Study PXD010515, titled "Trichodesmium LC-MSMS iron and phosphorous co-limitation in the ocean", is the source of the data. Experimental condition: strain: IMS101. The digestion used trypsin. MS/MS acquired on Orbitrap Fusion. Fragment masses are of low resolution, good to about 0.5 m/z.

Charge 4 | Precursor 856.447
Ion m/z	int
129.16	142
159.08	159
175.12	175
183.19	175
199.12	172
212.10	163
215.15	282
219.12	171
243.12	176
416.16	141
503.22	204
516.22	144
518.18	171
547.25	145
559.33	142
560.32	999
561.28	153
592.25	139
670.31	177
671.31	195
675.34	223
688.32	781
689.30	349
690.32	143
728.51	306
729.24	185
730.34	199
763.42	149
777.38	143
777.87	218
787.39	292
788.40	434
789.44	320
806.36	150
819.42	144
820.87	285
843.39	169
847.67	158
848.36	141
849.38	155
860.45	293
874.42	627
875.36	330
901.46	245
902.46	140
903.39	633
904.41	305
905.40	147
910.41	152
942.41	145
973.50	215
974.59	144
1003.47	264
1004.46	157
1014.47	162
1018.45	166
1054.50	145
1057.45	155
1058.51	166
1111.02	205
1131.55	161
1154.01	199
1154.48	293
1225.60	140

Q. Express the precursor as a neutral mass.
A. The expression (m/z − 1.00728) × 4 evaluates to 3421.759 Da.

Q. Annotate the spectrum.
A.
m/z 175.12: y1
m/z 416.16: y3
m/z 503.22: y4
m/z 559.33: b5
m/z 560.32: y5
m/z 561.28: y5 13C
m/z 670.31: y6-H2O
m/z 671.31: y6-NH3
m/z 688.32: y6
m/z 689.30: y6 13C
m/z 730.34: b15^2
m/z 787.39: y7
m/z 788.40: y23^3
m/z 843.39: b8-NH3
m/z 860.45: b8
m/z 874.42: y8
m/z 875.36: y8 13C
m/z 901.46: b18-H2O^2
m/z 910.41: b18^2
m/z 973.50: b9
m/z 974.59: b9 13C
m/z 1003.47: y9
m/z 1004.46: y9 13C
m/z 1018.45: y19^2
m/z 1111.02: y21^2
m/z 1131.55: b11
m/z 1154.01: b23^2
m/z 1225.60: y24^2

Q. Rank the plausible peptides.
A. MKSVITTVISAADAAGRFPSTSDLESVQGSIQR 0.99

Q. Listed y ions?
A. y1, y3, y4, y5, y6, y7, y8, y9, y19, y21, y23 and y24.

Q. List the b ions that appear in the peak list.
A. b5, b8, b9, b11, b15, b18 and b23.